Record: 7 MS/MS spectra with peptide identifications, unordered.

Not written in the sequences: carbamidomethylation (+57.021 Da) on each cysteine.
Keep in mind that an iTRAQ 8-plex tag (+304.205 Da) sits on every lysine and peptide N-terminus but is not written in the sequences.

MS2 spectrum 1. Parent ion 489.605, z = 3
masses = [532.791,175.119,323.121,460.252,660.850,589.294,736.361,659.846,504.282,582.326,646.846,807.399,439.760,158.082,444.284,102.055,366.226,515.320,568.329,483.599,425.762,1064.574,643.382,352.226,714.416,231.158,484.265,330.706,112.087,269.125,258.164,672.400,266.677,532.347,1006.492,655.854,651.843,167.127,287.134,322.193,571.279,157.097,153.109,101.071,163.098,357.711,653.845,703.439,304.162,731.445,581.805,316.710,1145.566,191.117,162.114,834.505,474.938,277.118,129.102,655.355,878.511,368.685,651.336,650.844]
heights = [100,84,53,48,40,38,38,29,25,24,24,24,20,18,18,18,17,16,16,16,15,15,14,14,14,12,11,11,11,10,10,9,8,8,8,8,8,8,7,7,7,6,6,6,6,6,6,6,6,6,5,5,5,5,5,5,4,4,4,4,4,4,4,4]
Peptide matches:
#1 RAQAFEGVER (confidence 99%)
Bond coverage: 9 of 9
Neutral mass: 1465.793 Da
Ions assigned:
101.071,immonium Q
102.055,immonium E
112.087,immonium R-NH3
129.102,int(GV-CO)
157.097,int(GV)
175.119,y1
231.158,b1^2
258.164,b2-NH3^2
266.677,b2^2
277.118,int(FE)
287.134,y2-NH3
304.162,y2
322.193,b3-NH3^2
330.706,b3^2
357.711,b4-NH3^2
366.226,b4^2
368.685,y6^2
439.760,b5^2
460.252,y4
483.599,prec-H2O^3
504.282,b6^2
515.320,b2-NH3
532.347,b2
532.791,b7^2
571.279,y5-H2O
582.326,b8^2
589.294,y5
643.382,b3-NH3
646.846,b9^2
714.416,b4-NH3
731.445,b4
736.361,y6
807.399,y7
878.511,b5
1006.492,y9
1064.574,b7

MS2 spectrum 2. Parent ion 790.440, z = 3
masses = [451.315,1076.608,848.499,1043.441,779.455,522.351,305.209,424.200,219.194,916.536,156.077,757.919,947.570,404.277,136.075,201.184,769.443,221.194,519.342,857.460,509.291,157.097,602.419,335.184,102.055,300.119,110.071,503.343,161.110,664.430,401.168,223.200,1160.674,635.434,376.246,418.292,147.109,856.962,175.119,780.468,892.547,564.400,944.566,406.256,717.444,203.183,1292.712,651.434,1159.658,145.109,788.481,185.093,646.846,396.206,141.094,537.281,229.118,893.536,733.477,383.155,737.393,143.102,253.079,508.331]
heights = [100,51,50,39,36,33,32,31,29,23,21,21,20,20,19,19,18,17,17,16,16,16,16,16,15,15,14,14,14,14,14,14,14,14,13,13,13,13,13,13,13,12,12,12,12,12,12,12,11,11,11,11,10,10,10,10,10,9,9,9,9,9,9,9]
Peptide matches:
#1 VVVIDNLDNSSEESIK (confidence 95%)
Bond coverage: 8 of 15
Neutral mass: 2368.298 Da
Ions assigned:
102.055,immonium E
305.209,cleaved tag
404.277,b1
451.315,y1
503.343,b2
564.400,y2
602.419,b3
651.434,y3
780.468,y4
944.566,b6
Apparently also in the isolation window: TITLDVEPSDTIDNVK/3 at m/z 790.11, with b2 519.342, y3 664.430, y4 779.455, b5 848.499, b6 947.570, b7 1076.608

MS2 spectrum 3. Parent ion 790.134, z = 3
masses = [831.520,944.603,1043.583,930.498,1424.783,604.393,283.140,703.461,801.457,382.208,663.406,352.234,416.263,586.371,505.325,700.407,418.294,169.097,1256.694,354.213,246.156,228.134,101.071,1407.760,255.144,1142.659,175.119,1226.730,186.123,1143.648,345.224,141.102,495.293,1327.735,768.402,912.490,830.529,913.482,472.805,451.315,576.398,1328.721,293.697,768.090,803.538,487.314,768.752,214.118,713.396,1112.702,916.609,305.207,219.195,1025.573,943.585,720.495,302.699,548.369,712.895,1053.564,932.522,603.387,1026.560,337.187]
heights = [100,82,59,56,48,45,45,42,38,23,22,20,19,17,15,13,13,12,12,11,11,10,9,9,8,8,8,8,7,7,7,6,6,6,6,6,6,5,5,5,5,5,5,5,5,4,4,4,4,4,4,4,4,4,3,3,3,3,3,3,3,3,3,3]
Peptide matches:
#1 LSVVQIPANVLETNGLAVAR (confidence 99%)
Bond coverage: 18 of 19
Neutral mass: 2367.380 Da
Ions assigned:
101.071,immonium Q
141.102,int(PA-CO)
169.097,int(PA)
175.119,y1
186.123,int(NV-CO)
214.118,int(NV)
228.134,int(VQ)
246.156,y2
283.140,int(PAN)
345.224,y3
382.208,int(PANV)
416.263,y4
418.294,b1
487.314,b2-H2O
495.293,int(PANVL)
505.325,b2
576.398,a3
586.371,y6
604.393,b3
700.407,y7
703.461,b4
712.895,y14^2
713.396,y14^2 iso1
801.457,y8
831.520,b5
912.490,y9-H2O
913.482,y9-NH3
916.609,a6
930.498,y9
932.522,y18^2
944.603,b6
1025.573,y10-H2O
1026.560,y10-NH3
1043.583,y10
1112.702,b8
1142.659,y11
1226.730,b9
1256.694,y12
1327.735,y13
1407.760,y14-NH3
1424.783,y14

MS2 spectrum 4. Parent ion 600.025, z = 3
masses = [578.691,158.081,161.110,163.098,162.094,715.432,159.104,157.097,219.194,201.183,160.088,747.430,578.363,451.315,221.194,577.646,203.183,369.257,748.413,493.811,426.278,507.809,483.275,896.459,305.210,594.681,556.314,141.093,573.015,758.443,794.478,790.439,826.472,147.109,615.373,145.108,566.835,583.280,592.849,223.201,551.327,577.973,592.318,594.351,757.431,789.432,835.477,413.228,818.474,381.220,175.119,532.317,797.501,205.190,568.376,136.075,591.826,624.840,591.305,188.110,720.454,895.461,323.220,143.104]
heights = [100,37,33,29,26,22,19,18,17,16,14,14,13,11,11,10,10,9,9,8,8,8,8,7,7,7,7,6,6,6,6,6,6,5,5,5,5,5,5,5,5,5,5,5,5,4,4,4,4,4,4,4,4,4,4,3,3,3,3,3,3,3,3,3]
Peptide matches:
#1 KNYSM(+15.99)VK (confidence 90%)
Bond coverage: 6 of 6
Neutral mass: 1797.053 Da
Ions assigned:
136.075,immonium Y
305.210,cleaved tag
369.257,b1^2
426.278,b2^2
451.315,y1
507.809,b3^2
551.327,b4^2
578.691,prec-CH4SO^3
594.351,prec-NH3^3
594.681,prec-NH3^3 iso1
624.840,b5^2
720.454,y4-CH4SO

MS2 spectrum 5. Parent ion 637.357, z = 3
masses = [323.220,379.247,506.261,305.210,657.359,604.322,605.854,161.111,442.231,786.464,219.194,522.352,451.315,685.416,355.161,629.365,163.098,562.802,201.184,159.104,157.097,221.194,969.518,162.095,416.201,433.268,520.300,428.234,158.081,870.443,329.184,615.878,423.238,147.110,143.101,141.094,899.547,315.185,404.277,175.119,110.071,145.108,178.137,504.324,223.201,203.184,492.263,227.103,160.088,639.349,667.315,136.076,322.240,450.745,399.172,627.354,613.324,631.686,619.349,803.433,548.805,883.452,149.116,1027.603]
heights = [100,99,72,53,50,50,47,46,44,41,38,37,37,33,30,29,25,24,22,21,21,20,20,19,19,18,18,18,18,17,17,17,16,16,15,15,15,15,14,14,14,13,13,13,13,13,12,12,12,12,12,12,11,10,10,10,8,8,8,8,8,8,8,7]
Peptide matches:
#1 QSHPEQLTYAK (confidence 99%)
Bond coverage: 9 of 10
Neutral mass: 1909.049 Da
Ions assigned:
110.071,immonium H
136.076,immonium Y
305.210,cleaved tag
329.184,b3^2
355.161,int(PEQ)
433.268,b1
442.231,b5^2
451.315,y1
506.261,b6^2
520.300,b2
522.352,y2
562.802,b7^2
604.322,b8-H2O^2
613.324,b8^2
627.354,y8^2
629.365,a3
631.686,prec-NH3^3
639.349,b3-H2O
657.359,b3
685.416,y3
786.464,y4
883.452,b5
899.547,y5
1027.603,y6

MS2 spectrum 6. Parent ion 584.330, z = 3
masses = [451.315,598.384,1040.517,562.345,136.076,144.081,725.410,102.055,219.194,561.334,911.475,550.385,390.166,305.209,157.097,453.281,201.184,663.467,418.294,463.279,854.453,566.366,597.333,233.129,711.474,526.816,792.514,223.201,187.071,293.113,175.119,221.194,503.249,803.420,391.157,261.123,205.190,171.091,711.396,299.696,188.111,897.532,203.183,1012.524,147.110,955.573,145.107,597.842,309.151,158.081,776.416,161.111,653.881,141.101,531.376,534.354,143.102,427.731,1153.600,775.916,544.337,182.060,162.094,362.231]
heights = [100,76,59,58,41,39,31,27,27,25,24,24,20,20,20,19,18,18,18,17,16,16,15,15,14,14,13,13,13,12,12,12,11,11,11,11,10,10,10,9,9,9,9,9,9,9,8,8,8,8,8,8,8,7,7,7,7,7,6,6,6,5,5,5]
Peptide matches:
#1 GTVYEGEIFK (confidence 99%)
Bond coverage: 9 of 9
Neutral mass: 1749.968 Da
Ions assigned:
102.055,immonium E
136.076,immonium Y
187.071,int(EG)
293.113,int(YE)
299.696,y2^2
305.209,cleaved tag
362.231,b1
451.315,y1
463.279,b2
534.354,a3
544.337,b3-H2O
562.345,b3
598.384,y2
711.474,y3
725.410,b4
854.453,b5
897.532,y5
911.475,b6
1012.524,a7
1040.517,b7
1153.600,b8

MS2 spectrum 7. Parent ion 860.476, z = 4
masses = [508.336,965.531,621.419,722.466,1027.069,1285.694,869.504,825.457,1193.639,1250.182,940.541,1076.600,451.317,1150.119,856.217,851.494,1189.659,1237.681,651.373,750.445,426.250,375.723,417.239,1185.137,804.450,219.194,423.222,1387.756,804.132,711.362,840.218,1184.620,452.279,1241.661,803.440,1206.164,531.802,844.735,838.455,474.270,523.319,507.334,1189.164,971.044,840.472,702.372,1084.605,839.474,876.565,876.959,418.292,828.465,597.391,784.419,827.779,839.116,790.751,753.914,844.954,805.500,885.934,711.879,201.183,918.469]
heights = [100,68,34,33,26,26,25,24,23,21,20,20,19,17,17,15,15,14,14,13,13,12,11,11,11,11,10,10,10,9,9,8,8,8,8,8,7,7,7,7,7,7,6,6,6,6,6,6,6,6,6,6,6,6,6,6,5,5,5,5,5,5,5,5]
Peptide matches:
#1 FAQVTNPPIDPLREGIVM(+15.99)SLAM(+15.99)TLGK (confidence 99%)
Bond coverage: 18 of 25
Neutral mass: 3437.875 Da
Ions assigned:
423.222,int(PPID)
426.250,y5-H2O^2
451.317,y1
452.279,b1
508.336,y2
523.319,b2
621.419,y3
651.373,b3
722.466,y4
750.445,b4
805.500,y5-CH4SO
825.457,y20^3
851.494,b5
856.217,prec-NH3^4
869.504,y5
940.541,y6
965.531,b6
1027.069,b16^2
1076.600,b17^2
1150.119,b18^2
1184.620,b19-H2O^2
1185.137,b19-NH3^2
1189.164,y19^2
1189.659,y19^2 iso1
1193.639,b19^2
1237.681,y20^2
1241.661,b20-NH3^2
1250.182,b20^2
1285.694,b21^2
1387.756,b10

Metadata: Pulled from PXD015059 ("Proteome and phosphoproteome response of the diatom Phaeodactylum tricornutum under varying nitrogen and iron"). Sample: Phaeodactylum tricornutum. The diatom Phaeodactylum tricornutum was grown under varying iron levels over a diel cycle, or under short-term nitrogen changes with different nitrogen sources. The proteome and phosphoproteome were profiled with iTRAQ labelling to find phosphorylation changes tied to nutrient status. The proteins underwent trypsin digestion. The instrument used was LTQ Orbitrap Velos.